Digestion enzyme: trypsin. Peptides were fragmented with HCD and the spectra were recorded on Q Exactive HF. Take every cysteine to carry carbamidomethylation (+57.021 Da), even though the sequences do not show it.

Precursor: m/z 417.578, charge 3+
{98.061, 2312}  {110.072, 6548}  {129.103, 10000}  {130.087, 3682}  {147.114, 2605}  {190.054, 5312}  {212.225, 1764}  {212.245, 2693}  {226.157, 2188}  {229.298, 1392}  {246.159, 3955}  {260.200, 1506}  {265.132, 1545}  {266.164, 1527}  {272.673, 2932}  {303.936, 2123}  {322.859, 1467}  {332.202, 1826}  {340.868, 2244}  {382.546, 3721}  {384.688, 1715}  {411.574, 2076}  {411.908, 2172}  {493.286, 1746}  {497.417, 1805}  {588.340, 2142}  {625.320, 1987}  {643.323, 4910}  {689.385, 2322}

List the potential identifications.
  HKPKATAEQLK [confident, 99%]

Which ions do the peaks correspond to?
147.114 (y1), 260.200 (y2), 588.340 (y5), 689.385 (y6), 493.286 (y9++), 266.164 (b2), 246.159 (b4++), 332.202 (b6++), 129.103 (y1-H2O), 130.087 (y1-NH3), 272.673 (b5-H2O++), 411.574 (p-H2O+++), 411.908 (p-NH3+++), 226.157 (int. KP), 110.072 (imm H)

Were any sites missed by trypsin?
Count: 1. Location: after K4.

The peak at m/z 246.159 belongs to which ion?
m/z 246.159 is due to b4++, that is, the first 4 residues (HKPK), charge 2+.

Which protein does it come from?
Albumin (Alb, P07724), residues 559 to 569.

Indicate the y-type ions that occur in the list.
y1, y2, y5, y6 and y9.